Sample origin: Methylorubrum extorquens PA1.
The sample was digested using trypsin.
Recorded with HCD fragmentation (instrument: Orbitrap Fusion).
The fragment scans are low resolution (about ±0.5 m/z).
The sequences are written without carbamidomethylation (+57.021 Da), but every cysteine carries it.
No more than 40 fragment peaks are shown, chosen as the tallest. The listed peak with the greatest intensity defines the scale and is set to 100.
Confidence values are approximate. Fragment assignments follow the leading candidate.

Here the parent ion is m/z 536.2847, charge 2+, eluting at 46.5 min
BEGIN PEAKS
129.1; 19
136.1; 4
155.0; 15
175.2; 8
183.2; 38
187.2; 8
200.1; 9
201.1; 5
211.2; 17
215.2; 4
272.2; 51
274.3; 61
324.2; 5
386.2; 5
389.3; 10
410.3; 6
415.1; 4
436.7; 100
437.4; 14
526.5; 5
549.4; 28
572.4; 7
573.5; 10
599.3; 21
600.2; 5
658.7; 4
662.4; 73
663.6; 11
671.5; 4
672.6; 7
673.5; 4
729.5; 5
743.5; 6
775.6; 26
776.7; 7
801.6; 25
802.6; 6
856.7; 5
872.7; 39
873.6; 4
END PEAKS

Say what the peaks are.
129.1: b2
175.2: y1
200.1: b3
274.3: y2
389.3: y3
410.3: b5
436.7: y7++
549.4: y4
662.4: y5
663.6: y5 isotope
775.6: y6
776.7: y6 isotope
872.7: y7
873.6: y7 isotope

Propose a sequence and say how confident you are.
AGAPILCDVR
Conf.: very strong

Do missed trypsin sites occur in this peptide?
No site was missed.

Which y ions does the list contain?
y1, y2, y3, y4, y5, y6 and y7.